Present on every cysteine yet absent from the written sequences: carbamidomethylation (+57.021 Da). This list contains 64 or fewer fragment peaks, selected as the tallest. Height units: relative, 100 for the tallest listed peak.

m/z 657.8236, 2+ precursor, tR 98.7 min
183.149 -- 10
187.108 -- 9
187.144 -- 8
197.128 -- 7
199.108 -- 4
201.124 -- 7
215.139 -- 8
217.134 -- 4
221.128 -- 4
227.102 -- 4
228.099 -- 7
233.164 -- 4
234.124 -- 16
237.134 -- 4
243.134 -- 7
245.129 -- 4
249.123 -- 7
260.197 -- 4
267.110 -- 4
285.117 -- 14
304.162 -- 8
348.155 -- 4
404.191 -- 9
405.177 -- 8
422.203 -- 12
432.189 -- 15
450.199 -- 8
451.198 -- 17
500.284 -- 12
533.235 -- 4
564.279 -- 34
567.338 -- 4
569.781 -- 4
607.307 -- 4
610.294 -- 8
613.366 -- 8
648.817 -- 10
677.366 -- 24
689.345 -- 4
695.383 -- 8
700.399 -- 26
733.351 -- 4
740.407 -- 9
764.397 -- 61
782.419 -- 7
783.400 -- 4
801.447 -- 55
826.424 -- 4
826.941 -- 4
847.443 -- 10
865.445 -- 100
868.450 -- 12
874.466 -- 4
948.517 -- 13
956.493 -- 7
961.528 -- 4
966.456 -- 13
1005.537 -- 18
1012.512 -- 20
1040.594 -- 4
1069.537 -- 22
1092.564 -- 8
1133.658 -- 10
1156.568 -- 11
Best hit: TGSGFTSLLM(ox)ER
Reliability: 0.99
Lower-ranked matches: none
Modified residues: oxidation on M10
Theoretical neutral mass: 1313.6286 Da
Precursor error: +3.1 ppm
Share of listed intensity explained: 70%
Cleavages seen: 9 of 11
Residues the ladder does not order: T1-G2, E11-R12
Ions assigned: [(201.124, "int. SL"), (221.128, "int. FT-CO"), (228.099, "b(3)-H2O"), (249.123, "int. FT"), (285.117, "b(4)-H2O"), (304.162, "y(2)"), (422.203, "a(5)"), (432.189, "b(5)-H2O"), (450.199, "b(5)"), (451.198, "y(3)"), (500.284, "y(4)-CH4SO"), (533.235, "b(6)-H2O"), (564.279, "y(4)"), (569.781, "y(10)-H2O^2"), (613.366, "y(5)-CH4SO"), (648.817, "precursor-H2O^2"), (677.366, "y(5)"), (700.399, "y(6)-CH4SO"), (733.351, "b(8)-H2O"), (764.397, "y(6)"), (801.447, "y(7)-CH4SO"), (847.443, "y(7)-H2O"), (865.445, "y(7)"), (948.517, "y(8)-CH4SO"), (1005.537, "y(9)-CH4SO"), (1012.512, "y(8)"), (1069.537, "y(9)"), (1092.564, "y(10)-CH4SO"), (1156.568, "y(10)")]

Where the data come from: Sample origin: Homo sapiens. The experiment used HCD for fragmentation.